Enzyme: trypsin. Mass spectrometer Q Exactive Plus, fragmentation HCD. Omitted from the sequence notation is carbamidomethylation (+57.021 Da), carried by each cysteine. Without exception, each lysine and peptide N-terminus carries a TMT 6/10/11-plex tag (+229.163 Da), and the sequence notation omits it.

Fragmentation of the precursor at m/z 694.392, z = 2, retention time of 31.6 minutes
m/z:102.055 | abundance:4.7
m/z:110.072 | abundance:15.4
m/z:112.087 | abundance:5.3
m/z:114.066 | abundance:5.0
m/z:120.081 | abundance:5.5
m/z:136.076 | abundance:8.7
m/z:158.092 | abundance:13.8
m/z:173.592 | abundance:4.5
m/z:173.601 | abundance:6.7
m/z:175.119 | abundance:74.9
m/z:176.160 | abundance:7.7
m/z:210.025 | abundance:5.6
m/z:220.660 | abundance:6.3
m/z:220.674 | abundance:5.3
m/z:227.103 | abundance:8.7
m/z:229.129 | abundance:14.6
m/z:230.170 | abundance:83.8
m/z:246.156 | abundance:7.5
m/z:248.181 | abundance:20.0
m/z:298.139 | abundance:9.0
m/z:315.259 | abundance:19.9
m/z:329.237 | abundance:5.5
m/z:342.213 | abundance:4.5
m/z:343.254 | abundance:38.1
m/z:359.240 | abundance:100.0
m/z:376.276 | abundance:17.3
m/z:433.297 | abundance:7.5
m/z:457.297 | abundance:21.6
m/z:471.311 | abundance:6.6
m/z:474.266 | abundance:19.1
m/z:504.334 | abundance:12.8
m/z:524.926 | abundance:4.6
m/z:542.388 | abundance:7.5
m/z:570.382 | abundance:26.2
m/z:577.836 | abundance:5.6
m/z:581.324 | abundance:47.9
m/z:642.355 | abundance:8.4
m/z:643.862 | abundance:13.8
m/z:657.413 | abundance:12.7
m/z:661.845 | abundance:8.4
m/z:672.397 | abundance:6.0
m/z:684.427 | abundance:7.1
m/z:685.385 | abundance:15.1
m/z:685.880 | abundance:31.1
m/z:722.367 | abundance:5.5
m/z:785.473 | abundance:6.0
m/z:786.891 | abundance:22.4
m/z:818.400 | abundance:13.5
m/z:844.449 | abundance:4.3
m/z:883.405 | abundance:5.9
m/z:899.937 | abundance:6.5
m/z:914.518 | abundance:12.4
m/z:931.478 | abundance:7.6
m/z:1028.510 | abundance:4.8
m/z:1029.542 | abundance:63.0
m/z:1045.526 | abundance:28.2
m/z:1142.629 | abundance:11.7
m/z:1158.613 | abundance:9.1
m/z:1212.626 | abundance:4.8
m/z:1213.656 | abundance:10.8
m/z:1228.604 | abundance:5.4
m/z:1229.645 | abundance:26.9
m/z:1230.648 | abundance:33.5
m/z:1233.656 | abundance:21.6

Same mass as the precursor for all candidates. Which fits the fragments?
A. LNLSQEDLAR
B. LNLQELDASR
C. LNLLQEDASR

Answer: A (LNLSQEDLAR).

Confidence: 99%
Fragment ions: y1 = 175.12; y2 = 246.16; y3 = 359.24; y4 = 474.27; y7 = 818.40; y8 = 931.48; y9 = 1045.53; b1 = 343.25; b2 = 457.30; b3 = 570.38; b4 = 657.41; b5 = 785.47; b6 = 914.52; b7 = 1029.54; b8 = 1142.63; b9 = 1213.66; y1-NH3 = 158.09; y2-NH3 = 229.13; y3-NH3 = 342.21; a1 = 315.26; a3 = 542.39; precursor-H2O++ = 685.39; precursor-NH3++ = 685.88; imm(E) = 102.06; imm(R-NH3) = 112.09; whole tag = 230.17